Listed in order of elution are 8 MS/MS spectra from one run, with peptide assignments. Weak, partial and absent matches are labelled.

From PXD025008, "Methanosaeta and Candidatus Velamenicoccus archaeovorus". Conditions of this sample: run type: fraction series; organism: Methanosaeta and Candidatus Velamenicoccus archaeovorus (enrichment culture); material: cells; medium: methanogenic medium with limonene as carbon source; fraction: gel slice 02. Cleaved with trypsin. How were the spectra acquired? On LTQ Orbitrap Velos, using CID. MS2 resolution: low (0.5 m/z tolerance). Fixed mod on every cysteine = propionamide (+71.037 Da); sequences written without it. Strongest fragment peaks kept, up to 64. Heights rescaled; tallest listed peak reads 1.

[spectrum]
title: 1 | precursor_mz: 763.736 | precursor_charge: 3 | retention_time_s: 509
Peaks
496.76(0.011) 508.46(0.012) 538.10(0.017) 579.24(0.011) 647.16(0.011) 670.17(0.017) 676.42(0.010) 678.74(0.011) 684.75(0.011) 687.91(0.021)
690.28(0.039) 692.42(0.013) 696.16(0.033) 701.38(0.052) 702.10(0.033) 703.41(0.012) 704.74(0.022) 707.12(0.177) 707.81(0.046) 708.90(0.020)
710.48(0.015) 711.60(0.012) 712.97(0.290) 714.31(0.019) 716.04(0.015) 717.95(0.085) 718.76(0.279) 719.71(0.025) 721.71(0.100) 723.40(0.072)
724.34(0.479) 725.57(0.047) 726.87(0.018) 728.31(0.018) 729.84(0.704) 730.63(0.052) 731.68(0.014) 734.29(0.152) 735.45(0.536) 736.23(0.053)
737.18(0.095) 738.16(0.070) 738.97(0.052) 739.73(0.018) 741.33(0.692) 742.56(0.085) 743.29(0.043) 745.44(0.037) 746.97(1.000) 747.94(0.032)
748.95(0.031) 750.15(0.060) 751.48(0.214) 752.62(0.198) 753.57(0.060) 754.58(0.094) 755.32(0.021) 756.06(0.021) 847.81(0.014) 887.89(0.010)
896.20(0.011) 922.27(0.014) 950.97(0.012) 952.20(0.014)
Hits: no reliable match

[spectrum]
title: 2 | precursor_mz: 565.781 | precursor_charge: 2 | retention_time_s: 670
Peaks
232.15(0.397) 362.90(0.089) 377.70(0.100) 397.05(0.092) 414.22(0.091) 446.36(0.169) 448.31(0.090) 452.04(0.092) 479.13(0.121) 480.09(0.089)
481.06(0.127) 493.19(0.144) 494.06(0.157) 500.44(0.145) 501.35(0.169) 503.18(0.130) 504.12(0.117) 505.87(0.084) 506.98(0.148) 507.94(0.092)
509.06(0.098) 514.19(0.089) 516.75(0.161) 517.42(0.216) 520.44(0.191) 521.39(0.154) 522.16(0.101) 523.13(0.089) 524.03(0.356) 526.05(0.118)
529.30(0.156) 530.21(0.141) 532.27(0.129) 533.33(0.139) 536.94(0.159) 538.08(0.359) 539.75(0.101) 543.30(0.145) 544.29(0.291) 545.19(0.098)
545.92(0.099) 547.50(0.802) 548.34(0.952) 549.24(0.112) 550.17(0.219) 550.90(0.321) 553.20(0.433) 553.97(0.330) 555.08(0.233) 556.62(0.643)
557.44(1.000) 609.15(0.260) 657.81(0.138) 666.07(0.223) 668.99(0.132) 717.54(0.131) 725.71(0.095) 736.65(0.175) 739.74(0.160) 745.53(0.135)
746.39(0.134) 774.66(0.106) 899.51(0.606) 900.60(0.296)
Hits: unidentified

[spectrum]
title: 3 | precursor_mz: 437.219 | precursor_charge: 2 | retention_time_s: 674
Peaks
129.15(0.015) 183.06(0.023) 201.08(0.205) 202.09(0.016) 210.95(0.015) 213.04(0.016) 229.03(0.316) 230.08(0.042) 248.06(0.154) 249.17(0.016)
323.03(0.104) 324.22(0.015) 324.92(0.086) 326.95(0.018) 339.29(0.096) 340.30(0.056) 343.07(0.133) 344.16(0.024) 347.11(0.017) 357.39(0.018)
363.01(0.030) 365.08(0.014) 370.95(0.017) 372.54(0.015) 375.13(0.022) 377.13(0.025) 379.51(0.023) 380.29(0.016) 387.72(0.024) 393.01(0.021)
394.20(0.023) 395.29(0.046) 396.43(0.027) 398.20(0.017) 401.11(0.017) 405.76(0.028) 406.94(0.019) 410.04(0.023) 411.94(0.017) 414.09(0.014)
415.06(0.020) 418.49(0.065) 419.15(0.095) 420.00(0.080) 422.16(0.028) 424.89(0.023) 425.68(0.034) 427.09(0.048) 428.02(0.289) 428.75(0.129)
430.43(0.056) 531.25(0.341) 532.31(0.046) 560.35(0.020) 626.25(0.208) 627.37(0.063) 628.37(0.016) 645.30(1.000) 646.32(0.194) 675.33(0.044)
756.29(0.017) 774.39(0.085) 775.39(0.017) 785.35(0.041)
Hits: none found

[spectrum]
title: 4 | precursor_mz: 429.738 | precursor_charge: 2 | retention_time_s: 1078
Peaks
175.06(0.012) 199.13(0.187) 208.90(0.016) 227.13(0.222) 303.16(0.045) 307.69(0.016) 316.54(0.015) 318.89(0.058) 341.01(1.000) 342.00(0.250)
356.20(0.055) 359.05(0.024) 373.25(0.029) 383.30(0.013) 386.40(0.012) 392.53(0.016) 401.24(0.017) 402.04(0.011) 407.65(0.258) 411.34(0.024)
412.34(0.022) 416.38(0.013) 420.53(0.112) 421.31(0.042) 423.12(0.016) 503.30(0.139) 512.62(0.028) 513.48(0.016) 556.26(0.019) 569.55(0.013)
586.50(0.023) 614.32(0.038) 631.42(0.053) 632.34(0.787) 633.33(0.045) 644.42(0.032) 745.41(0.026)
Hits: {"LLEAEQR": "moderate, 80%"}
Peak labels: y1 +R 175.06 | y2 +Q 303.16 | y4 +AE 503.30 | y5 +E 632.34 | y6 +L 745.41 | y6(2+) 373.25 | b2 +LL 227.13 | b3 +E 356.20 | b5 +AE 556.26 | y5-H2O 614.32 | a2 199.13 | precursor-H2O(2+) 420.53 | y5 isotope 633.33

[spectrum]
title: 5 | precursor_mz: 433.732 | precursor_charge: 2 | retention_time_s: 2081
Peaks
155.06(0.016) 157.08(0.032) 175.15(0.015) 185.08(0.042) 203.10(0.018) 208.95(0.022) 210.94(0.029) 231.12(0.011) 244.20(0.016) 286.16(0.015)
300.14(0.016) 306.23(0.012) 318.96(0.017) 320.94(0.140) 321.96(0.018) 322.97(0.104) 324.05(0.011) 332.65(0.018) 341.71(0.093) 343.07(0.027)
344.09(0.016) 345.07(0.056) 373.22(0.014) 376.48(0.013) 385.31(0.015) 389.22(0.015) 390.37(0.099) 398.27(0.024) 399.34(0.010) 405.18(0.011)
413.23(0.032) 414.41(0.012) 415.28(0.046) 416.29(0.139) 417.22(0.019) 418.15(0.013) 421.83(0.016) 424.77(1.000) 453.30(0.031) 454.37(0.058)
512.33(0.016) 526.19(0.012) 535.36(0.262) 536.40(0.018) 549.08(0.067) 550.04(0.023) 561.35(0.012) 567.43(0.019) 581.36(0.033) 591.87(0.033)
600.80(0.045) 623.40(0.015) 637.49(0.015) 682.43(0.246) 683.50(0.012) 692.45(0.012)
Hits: {"ALTQFMR": "strong, 85%"}
Peak labels: y3 +FMR 453.30 | y4 +Q 581.36 | y5 +T 682.43 | y5(2+) 341.71 | y6(2+) +L 398.27 | b2 +AL 185.08 | precursor-H2O(2+) 424.77 | y5 isotope 683.50

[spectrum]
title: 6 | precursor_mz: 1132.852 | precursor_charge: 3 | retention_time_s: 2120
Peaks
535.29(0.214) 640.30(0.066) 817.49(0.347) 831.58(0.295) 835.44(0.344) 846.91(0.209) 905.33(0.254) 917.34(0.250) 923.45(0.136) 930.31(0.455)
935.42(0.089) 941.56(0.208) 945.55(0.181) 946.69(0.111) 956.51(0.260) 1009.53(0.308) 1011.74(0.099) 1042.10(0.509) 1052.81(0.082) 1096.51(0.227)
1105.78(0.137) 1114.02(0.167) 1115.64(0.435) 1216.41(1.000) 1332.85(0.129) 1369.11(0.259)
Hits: not identified

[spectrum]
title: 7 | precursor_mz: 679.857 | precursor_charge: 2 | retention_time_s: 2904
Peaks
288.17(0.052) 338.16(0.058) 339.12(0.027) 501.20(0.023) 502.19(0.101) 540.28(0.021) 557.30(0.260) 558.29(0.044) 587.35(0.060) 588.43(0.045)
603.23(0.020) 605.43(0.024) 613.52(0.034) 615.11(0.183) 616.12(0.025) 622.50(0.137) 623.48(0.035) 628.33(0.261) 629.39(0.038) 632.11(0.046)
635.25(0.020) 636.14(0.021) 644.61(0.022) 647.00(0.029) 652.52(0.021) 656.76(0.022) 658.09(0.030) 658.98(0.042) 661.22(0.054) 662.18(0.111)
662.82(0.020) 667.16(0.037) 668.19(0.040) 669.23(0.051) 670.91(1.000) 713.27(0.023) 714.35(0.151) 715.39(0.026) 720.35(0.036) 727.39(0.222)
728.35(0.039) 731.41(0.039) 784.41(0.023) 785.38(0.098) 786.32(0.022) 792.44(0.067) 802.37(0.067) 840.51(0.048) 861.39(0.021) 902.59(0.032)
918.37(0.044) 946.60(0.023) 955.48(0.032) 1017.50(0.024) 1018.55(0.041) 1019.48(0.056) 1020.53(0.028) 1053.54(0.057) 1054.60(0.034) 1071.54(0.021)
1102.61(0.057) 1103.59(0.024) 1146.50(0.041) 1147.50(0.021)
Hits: {"QQFDIVAPGDIR": "very strong, 99%"}
Peak labels: y2 +IR 288.17 | y5 +PGD 557.30 | y6 +A 628.33 | y7 +V 727.39 | y8 +I 840.51 | y9 +D 955.48 | y10 +F 1102.61 | b6 731.41 | b7 +A 802.37 | b10 +PGD 1071.54 | y5-NH3 540.28 | b4-H2O 501.20 | b4-NH3 502.19 | b6-H2O 713.27 | b6-NH3 714.35 | b7-H2O 784.41 | b7-NH3 785.38 | b10-H2O 1053.54 | precursor-H2O(2+) 670.91 | y5 isotope 558.29 | y6 isotope 629.39 | b6-NH3 isotope 715.39 | y7 isotope 728.35 | b7-NH3 isotope 786.32 | y10 isotope 1103.59

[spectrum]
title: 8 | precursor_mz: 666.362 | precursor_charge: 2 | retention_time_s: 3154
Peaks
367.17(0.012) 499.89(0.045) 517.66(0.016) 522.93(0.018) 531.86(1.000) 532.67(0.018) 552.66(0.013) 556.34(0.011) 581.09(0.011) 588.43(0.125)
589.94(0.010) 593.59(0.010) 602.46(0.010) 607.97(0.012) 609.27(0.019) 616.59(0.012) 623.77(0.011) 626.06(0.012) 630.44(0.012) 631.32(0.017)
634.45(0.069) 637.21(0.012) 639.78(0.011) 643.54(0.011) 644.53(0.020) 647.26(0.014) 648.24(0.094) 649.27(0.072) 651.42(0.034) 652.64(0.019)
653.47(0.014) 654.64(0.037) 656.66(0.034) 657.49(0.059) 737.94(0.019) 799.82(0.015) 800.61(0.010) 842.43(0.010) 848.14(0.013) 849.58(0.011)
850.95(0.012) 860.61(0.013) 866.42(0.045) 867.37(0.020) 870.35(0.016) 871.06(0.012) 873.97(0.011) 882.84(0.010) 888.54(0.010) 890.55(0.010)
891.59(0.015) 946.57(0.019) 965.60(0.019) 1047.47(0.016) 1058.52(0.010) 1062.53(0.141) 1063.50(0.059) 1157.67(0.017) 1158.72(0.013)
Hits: unknown